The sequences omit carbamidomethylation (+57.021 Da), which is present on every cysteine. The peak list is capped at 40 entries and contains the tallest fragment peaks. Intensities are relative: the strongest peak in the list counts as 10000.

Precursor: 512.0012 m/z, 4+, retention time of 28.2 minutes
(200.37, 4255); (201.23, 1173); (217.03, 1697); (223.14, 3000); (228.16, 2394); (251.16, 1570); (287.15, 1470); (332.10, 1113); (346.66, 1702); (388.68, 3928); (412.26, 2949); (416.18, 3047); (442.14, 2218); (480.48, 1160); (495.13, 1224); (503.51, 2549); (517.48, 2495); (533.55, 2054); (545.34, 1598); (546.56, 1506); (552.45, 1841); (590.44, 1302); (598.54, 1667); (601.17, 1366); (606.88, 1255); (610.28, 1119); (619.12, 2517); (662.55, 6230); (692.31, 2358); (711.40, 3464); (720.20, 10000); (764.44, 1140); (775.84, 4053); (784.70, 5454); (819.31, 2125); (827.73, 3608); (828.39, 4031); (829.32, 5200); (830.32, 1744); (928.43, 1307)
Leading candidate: NLYSEDSGNHVHFEIRK (near certain)
Formula: C89H133N27O29 | Precursor error: -0.3 ppm | Share of listed intensity explained: 54% | Cleavages seen: 13 of 16 | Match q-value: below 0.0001 | Source protein: Stage II sporulation protein Q (spoIIQ, P71044) | Species: Bacillus subtilis | Observed mass: 2043.976 Da | Order not shown by the fragments: N1-L2, I15-K17
Peak identities: 228.16 b2; 346.66 y5++; 416.18 y3; 442.14 y11+++; 480.48 y12+++; 533.55 y8++; 545.34 y4; 552.45 y14+++; 590.44 y9++; 619.12 y10++; 662.55 y11++; 692.31 y5; 720.20 y12++; 784.70 y13++; 828.39 y14++; 829.32 y6; 830.32 y6 isotope; 928.43 y7

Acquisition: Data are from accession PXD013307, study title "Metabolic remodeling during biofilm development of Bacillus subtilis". The sample derives from Bacillus subtilis subsp. subtilis NCIB 3610 = ATCC 6051 = DSM 10. The sample: strain: NCIB 3610; material: pellicle biofilm cells; time: 32 h. Digested with trypsin. Frag. method: HCD. Fragments were measured at unit resolution, so match them within 0.5 m/z.